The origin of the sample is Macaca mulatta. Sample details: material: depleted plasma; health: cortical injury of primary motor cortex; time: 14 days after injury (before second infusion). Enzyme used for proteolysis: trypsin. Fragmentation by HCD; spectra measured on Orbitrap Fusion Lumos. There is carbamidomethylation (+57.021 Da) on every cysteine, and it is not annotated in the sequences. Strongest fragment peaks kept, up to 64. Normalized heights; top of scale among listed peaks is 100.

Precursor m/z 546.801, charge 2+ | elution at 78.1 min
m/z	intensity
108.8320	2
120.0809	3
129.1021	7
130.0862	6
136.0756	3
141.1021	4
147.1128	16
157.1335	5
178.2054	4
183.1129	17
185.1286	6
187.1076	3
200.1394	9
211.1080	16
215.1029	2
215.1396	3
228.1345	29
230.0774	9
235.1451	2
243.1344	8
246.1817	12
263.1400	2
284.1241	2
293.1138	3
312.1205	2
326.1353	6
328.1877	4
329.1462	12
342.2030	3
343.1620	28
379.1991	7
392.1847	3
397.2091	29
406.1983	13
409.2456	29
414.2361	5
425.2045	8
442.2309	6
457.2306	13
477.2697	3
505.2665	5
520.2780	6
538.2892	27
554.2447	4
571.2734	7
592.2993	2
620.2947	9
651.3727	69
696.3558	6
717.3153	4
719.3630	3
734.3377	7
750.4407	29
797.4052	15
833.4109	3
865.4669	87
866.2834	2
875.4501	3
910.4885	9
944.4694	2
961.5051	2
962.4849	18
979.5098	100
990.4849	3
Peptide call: INDVLEYVK (confidence 99%)
Modifications: none; Chemical formula: C50H81N11O16; Intensity explained: 79%; Bond coverage: 8 of 8; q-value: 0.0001; Measured neutral mass: 1091.587 Da; Residues whose order the peaks leave open: none
Fragment ions: 147.1128 is y1, 246.1817 is y2, 409.2456 is y3, 538.2892 is y4, 651.3727 is y5, 750.4407 is y6, 865.4669 is y7, 979.5098 is y8, 228.1345 is b2, 343.1620 is b3, 442.2309 is b4, 129.1021 is y1-H2O, 130.0862 is y1-NH3, 520.2780 is y4-H2O, 961.5051 is y8-H2O, 962.4849 is y8-NH3, 211.1080 is b2-NH3, 326.1353 is b3-NH3, 425.2045 is b4-NH3, 200.1394 is a2, 414.2361 is a4, 187.1076 is int(DV-CO), 215.1029 is int(DV), 215.1396 is int(LE-CO), 230.0774 is int(ND), 235.1451 is int(YV-CO), 243.1344 is int(LE), 263.1400 is int(YV), 293.1138 is int(EY), 328.1877 is int(DVL), 329.1462 is int(NDV), 342.2030 is int(VLE), 392.1847 is int(EYV), 406.1983 is int(LEY), 457.2306 is int(DVLE), 505.2665 is int(VLEY), 136.0756 is Y immonium